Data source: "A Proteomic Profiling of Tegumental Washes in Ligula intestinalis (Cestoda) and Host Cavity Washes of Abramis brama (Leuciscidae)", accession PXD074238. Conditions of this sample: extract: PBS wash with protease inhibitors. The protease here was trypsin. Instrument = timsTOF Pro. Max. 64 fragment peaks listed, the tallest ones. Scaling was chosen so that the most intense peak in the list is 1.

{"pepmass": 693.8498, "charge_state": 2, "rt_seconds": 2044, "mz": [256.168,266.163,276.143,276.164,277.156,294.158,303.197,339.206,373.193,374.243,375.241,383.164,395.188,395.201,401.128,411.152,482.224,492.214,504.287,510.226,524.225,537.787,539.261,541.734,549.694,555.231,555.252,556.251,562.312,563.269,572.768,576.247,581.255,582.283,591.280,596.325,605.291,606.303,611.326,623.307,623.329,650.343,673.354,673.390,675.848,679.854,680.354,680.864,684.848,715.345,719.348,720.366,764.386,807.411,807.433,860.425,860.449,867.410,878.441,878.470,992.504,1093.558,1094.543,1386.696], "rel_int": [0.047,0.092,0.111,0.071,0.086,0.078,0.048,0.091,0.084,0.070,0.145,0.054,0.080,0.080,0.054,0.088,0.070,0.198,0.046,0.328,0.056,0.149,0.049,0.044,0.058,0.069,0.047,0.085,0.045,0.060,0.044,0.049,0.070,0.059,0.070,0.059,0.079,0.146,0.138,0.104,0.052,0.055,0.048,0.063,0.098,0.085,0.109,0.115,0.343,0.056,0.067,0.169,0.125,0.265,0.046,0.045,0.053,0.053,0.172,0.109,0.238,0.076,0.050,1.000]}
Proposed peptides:
  (+27.99)-HKTDLNFENLK | 0.90
Mods: formylation on the N-terminus
Mass error: -6.4 ppm
Backbone bonds with an ion: 7 of 10
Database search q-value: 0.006
Annotated peaks: precursor = 1386.696; precursor-H2O++ = 684.848; b4 = 510.226; y8 = 992.504; b4-H2O = 492.214; y10++ = 611.326; y6 = 764.386; b2-H2O = 276.143; b5 = 623.307; a2 = 266.163; b3 = 395.201; b2 = 294.158; y9 = 1093.558; y3 = 374.243; b6-H2O = 719.348; y5 = 650.343; y7-NH3 = 860.449; b7-NH3 = 867.410; b9-H2O++ = 555.252